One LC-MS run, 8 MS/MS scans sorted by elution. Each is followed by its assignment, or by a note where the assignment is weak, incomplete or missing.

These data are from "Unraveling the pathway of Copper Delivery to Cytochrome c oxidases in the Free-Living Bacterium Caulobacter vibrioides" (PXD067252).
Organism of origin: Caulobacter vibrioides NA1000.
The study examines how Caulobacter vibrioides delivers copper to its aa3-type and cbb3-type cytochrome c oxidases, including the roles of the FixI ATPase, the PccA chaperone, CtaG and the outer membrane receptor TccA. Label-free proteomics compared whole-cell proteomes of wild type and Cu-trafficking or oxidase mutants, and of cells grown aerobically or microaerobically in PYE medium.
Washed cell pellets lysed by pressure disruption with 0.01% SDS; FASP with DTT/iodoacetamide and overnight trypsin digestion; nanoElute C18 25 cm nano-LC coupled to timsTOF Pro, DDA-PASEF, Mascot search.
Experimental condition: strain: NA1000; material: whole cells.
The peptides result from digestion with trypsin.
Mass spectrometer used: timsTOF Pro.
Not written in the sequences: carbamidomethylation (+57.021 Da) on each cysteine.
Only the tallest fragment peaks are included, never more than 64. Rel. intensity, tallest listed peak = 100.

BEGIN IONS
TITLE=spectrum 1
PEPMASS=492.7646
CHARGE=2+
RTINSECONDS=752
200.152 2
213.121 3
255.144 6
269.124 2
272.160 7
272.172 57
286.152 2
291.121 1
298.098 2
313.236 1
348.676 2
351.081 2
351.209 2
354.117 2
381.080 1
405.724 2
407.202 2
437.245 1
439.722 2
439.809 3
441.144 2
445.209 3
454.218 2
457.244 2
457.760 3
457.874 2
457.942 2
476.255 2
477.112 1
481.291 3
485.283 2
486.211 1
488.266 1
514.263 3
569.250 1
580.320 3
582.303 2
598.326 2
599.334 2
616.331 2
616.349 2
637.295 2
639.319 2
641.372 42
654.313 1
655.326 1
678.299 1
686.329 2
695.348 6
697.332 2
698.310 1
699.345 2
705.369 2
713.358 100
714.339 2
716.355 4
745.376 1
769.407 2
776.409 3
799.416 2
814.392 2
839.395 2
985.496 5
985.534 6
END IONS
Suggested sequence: not identified

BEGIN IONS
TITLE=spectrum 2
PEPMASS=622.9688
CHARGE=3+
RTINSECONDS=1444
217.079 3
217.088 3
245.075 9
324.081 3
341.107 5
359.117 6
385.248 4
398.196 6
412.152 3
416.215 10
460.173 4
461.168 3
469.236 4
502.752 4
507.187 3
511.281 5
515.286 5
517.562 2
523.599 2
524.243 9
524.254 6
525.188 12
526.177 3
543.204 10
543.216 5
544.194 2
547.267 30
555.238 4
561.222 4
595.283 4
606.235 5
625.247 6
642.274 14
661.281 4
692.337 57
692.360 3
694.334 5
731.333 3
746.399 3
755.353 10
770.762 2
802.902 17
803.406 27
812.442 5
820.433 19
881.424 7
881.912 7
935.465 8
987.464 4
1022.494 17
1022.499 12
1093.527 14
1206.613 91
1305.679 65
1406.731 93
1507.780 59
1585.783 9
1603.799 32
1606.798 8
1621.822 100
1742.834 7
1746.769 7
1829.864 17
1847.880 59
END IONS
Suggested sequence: none found
Part of the spectrum fits: DENTTVIASDKPAAYDR/3 at m/z 622.63, with 245.08 (b2), 359.12 (b3), 524.24 (y4), 595.28 (y5), 692.34 (y6), 820.43 (y7), 1022.49 (y9), 1093.53 (y10), 1206.61 (y11), 1305.68 (y12), 1406.73 (y13), 1507.78 (y14), 1621.82 (y15)

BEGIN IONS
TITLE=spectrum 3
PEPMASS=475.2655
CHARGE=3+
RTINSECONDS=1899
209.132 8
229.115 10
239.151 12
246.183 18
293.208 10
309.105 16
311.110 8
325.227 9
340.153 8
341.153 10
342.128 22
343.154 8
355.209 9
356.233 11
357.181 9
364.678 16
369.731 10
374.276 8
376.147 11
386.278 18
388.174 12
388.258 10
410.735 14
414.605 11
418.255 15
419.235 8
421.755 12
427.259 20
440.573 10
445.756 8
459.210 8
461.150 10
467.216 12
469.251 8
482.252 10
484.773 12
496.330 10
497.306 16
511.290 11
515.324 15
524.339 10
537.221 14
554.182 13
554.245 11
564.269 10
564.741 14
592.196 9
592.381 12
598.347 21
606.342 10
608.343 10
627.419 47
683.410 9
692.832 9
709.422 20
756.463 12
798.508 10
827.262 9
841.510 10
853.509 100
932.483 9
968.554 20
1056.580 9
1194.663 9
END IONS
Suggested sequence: not identified

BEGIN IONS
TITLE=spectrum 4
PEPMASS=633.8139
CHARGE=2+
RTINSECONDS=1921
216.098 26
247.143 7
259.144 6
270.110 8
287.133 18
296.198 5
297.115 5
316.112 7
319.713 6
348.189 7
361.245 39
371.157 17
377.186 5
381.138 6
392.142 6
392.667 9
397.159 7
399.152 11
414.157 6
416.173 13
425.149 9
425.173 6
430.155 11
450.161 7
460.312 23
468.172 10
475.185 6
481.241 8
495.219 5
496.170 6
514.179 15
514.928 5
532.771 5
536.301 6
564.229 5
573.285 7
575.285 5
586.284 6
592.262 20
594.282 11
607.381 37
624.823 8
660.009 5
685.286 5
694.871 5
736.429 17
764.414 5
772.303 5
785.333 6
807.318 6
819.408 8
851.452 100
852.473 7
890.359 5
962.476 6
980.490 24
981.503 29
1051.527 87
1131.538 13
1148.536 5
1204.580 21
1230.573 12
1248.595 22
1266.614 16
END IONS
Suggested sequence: no peptide assigned

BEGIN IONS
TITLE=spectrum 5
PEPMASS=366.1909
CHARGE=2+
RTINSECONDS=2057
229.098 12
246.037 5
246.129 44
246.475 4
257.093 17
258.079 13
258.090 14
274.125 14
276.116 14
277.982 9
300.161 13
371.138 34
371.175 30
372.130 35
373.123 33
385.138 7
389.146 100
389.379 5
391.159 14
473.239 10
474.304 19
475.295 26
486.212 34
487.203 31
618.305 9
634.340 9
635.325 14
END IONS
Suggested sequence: none found

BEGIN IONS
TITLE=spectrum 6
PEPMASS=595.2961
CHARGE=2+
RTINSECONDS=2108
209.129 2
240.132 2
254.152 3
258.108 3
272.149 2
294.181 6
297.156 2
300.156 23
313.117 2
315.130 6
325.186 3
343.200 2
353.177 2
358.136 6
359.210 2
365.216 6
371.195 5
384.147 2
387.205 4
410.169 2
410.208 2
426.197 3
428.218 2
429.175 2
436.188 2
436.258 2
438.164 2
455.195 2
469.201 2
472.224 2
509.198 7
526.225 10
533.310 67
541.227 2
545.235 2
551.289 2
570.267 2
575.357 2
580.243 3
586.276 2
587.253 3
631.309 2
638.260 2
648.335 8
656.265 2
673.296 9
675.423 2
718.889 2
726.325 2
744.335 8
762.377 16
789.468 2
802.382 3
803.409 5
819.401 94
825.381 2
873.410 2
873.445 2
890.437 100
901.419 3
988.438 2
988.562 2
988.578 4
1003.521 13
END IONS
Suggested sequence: no peptide assigned

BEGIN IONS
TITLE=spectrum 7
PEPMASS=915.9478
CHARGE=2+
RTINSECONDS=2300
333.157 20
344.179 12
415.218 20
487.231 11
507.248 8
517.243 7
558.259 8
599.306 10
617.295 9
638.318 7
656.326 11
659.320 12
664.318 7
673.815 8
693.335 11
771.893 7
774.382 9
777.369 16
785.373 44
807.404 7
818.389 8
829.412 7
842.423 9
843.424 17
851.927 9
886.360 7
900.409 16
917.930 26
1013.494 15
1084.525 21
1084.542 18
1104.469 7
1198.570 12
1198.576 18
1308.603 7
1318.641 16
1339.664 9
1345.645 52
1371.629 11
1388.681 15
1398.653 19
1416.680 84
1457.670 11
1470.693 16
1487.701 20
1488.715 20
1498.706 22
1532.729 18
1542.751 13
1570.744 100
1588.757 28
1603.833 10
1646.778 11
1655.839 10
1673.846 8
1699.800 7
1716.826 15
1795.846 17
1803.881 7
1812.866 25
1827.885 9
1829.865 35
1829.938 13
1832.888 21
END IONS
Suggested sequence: unknown

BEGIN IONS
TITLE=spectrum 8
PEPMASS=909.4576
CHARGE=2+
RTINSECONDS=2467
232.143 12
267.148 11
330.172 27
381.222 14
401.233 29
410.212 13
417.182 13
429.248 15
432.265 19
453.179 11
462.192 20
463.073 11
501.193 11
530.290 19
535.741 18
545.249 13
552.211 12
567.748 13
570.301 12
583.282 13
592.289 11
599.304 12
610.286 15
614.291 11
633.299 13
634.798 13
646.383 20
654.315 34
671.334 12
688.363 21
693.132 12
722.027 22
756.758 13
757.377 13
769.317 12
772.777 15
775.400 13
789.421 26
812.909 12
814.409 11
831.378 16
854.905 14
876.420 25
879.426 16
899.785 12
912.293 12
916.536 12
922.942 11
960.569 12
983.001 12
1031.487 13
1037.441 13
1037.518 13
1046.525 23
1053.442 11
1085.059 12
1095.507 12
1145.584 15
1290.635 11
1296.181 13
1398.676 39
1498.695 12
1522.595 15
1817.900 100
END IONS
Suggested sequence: unidentified